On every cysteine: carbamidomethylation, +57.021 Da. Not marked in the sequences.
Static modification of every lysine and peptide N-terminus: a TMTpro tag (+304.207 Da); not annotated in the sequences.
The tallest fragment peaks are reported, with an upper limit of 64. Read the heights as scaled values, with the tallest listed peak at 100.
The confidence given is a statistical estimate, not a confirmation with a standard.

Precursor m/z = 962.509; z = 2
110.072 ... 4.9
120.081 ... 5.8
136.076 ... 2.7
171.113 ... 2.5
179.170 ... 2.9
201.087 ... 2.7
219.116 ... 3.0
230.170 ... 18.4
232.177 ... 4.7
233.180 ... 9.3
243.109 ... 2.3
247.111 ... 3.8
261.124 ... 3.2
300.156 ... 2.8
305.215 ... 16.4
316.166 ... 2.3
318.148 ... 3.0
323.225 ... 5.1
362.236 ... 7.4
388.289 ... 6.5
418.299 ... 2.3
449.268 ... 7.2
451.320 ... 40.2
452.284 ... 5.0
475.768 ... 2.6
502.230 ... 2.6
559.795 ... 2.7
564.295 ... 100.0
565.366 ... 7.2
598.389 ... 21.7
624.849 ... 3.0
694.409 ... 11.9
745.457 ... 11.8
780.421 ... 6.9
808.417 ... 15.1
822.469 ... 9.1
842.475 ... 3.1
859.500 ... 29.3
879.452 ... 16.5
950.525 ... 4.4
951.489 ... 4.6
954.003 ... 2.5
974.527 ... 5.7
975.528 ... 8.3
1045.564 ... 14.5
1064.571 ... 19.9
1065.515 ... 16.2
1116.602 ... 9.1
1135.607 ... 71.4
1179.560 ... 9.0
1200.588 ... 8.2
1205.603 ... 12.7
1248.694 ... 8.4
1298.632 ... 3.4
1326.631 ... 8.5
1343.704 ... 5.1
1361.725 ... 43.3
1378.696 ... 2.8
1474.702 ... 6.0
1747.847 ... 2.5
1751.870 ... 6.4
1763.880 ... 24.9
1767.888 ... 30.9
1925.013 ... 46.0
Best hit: GSDPFAADNFFK (99%)
Formula: C77[13C]14H132N16[15N]4O25; Calculated mass: 1923.0024 Da; Matched intensity: 46%; Bonds covered: 10 of 11; Protein: Epidermal growth factor receptor substrate 15 isoform X1 (EPS15, A0A9F2WF17); Taxon: Python bivittatus; Precursor neutral mass: 1923.003 Da; Order taken from the database: P4-F5
Ions assigned:
  120.081 imm. F
  305.215 whole tag
  316.166 PFA internal
  362.236 b1
  449.268 b2
  451.320 y1
  502.230 PFAAD internal
  564.295 b3
  598.389 y2
  745.457 y3
  780.421 a5
  808.417 b5
  842.475 y4-17
  859.500 y4
  879.452 b6
  954.003 parent-17^2+
  974.527 y5
  1045.564 y6
  1065.515 b8
  1116.602 y7
  1179.560 b9
  1298.632 a10
  1326.631 b10
  1343.704 y9-17

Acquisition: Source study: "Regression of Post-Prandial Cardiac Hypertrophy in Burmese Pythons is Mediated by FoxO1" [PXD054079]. Source organism: Python bivittatus. Experimental condition: material: heart ventricle tissue; mixed: pooled feeding timepoints (TMT multiplex). The digesting enzyme was trypsin. Acquisition was done on Q Exactive HF-X. Fragment m/z values are singly charged equivalents where a charge could be assigned, and as recorded otherwise.